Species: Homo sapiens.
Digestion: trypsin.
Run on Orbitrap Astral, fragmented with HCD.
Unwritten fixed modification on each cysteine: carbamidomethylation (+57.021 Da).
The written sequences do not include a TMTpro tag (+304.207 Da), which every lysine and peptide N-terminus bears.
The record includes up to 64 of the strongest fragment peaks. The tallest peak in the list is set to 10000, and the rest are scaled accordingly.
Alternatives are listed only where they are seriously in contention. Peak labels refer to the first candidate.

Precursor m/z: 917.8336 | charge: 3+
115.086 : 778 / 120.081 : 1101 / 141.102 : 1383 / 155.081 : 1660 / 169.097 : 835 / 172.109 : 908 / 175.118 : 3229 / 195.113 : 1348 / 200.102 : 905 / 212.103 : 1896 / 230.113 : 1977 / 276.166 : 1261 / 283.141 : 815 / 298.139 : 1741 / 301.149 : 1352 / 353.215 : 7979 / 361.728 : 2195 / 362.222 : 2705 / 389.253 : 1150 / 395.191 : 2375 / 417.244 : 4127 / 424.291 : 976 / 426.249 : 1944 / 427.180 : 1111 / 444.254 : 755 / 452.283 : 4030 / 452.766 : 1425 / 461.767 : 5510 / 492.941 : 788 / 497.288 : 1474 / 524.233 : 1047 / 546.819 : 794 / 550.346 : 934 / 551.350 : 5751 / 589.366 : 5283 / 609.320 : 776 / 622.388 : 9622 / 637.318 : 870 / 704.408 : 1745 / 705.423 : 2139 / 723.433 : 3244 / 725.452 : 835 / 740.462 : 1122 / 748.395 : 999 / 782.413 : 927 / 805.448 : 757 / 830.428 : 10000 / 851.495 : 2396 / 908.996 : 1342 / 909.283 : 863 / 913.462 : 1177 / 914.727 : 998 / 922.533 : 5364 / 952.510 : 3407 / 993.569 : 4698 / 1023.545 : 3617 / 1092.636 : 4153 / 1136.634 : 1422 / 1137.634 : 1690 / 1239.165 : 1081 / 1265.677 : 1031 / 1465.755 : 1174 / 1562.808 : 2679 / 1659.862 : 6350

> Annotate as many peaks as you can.
imm F at 120.081, PA-CO internal at 141.102, PA internal at 169.097, QA-CO internal at 172.109, y1 at 175.118, PP internal at 195.113, QA internal at 200.102, TQ-H2O internal at 212.103, TQ internal at 230.113, y2 at 276.166, ATQ-H2O internal at 283.141, PAE internal at 298.139, ATQ internal at 301.149, y3 at 389.253, PPAE internal at 395.191, a1 at 424.291, PAEE internal at 427.180, b1 at 452.283, PPAEE internal at 524.233, b2 at 551.350, y5 at 589.366, b3 at 622.388, PPAEEL internal at 637.318, b4-H2O at 705.423, b4 at 723.433, y7 at 805.448, y15++ at 830.428, b5 at 851.495, b6 at 922.533, y8 at 952.510, b7 at 993.569, y9 at 1023.545, b8 at 1092.636, y10 at 1136.634, y10 isotope at 1137.634, y11 at 1265.677, y13 at 1465.755, y14 at 1562.808, y15 at 1659.862

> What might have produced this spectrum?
{"FVATQAAVPPAEELAFTDSLITR": "99%"}

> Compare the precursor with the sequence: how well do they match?
The m/z calculates to 917.8345, so the error is -0.9 ppm.

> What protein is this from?
Geranylgeranyl transferase type-2 subunit alpha (RABGGTA, Q92696), residues 151 to 173.